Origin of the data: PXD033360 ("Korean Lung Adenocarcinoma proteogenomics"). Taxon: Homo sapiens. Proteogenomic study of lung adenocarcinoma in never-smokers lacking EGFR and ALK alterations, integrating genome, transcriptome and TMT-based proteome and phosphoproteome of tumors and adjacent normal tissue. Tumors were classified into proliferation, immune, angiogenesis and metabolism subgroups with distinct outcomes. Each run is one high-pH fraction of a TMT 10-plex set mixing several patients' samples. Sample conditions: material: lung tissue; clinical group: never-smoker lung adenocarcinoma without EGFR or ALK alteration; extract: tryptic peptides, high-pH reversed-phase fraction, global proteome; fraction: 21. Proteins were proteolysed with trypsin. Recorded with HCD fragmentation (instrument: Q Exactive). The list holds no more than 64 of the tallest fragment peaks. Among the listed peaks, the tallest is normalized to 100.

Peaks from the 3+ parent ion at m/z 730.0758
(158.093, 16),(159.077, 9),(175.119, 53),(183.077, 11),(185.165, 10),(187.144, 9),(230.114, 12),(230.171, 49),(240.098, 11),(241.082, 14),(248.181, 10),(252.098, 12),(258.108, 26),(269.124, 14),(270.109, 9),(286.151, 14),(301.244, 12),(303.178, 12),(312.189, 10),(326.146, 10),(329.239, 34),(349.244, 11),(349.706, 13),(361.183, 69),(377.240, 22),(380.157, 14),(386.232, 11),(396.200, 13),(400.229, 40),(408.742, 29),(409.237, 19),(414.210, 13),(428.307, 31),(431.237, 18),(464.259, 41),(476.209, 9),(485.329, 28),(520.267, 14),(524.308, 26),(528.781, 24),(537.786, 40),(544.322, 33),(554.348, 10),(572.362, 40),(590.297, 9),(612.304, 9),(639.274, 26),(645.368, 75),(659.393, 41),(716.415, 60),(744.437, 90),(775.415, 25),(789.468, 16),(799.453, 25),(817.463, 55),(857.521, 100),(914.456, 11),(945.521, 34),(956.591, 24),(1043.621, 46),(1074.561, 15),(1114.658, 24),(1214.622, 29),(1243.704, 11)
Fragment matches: 158.093 y1-NH3, 159.077 internal GT, 175.119 y1, 230.114 internal TQ, 230.171 tag ion, 240.098 internal QE-H2O, 258.108 internal QE, 286.151 y2-NH3, 301.244 a1, 303.178 y2, 329.239 b1, 414.210 y3-NH3, 428.307 b2, 431.237 y3, 485.329 b3, 544.322 y4, 554.348 b4-H2O, 572.362 b4, 645.368 y5, 659.393 b5, 716.415 b6, 744.437 y6, 789.468 a7, 799.453 b7-H2O, 817.463 b7, 857.521 y7, 945.521 b8, 956.591 y8, 1043.621 y9, 1074.561 b9, 1114.658 y10, 1214.622 b11-H2O, 1243.704 y11
Sequence: [+229.1629]-VVGSSGTQEASVLVTIQQR, 99%
PTMs: a TMT 6/10/11-plex tag on the N-terminus
Molecular formula: C90[13C]4H163N26[15N]O32
Error: -0.3 ppm
Cleavages seen: 18 of 18
Source protein: Basement membrane-specific heparan sulfate proteoglycan core protein (HSPG2, P98160)
Residues: 2505-2523
Organism: Homo sapiens